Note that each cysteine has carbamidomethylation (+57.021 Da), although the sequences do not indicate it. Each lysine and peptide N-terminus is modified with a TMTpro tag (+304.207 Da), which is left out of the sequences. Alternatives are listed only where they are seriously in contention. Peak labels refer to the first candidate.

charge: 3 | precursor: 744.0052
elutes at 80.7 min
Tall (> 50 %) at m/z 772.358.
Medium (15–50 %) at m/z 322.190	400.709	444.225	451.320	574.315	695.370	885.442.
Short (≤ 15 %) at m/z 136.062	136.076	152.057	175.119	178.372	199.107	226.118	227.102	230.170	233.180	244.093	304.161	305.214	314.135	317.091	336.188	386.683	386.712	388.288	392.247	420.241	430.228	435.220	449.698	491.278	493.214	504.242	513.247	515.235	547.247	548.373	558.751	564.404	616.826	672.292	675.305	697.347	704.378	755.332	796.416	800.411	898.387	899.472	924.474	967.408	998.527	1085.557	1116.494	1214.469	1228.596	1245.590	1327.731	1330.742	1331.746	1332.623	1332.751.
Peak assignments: y1 175.119 | PE-CO internal 199.107 | PQ internal 226.118 | PE internal 227.102 | NE internal 244.093 | y2 304.161 | intact tag 305.214 | PES internal 314.135 | y6++ 386.683 | a1 392.247 | b1 420.241 | b2 491.278 | y4 547.247 | b3-H3PO4 574.315 | b3 672.292 | y5 675.305 | y6-NH3 755.332 | y6 772.358 | b5-H3PO4 800.411 | y7 885.442 | b5 898.387 | b6-H2O 967.408 | y8 998.527 | y9 1085.557 | b8-H2O 1214.469 | y10 1245.590 | y11 1332.623
Best match: DAT(ph)PESCSLLPQNEER 99%
Formula: C82[13C]7H146N23[15N]2O37PS; Calculated mass: 2228.9945 Da; Precursor error: -0.3 ppm; Backbone bonds with an ion: 13 of 15; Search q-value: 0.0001; Source protein: Nuclear autoantigen Sp-100 (Sp100, O35892); Residues: 207-222; Taxon: Mus musculus; Order taken from the database: P4-E5, N13-E14

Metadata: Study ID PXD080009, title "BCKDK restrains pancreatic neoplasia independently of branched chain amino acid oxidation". The biological source of the sample is Mus musculus. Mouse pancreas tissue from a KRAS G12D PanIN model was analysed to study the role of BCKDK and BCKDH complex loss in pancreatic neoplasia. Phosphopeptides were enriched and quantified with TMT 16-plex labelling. Enzymatic digestion was performed using trypsin. Acquisition: HCD on Orbitrap Fusion Lumos.